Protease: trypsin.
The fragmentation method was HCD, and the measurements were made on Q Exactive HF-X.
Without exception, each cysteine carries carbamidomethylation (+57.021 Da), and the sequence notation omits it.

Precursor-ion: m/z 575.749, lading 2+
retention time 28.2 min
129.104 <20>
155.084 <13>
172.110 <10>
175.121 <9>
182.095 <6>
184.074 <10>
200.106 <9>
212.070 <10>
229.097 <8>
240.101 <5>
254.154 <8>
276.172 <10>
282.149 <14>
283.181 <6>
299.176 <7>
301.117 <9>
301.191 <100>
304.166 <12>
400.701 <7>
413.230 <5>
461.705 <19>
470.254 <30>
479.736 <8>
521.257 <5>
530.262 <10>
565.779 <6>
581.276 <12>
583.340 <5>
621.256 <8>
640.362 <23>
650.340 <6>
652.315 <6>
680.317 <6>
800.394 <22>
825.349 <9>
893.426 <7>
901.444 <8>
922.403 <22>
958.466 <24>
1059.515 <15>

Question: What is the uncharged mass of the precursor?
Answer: With 1.00728 as the proton mass, (m/z − 1.00728) × 2 = 1149.483 Da.

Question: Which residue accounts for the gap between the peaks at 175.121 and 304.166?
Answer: The residue matching the gap of 129.045 is glutamate (E), residue mass 129.043.

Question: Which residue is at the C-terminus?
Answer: Arginine, symbol R.

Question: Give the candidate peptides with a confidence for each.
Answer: NNPGFSDDER (0.99)

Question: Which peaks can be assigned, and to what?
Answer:
y1: 175.121
b2-NH3: 212.070
b2: 229.097
y2: 304.166
y8 2+: 461.705
y5: 621.256
y7: 825.349
y8: 922.403

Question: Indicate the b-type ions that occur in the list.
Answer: b2.

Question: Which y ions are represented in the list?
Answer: y1, y2, y5, y7 and y8.

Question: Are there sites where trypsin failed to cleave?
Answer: Zero.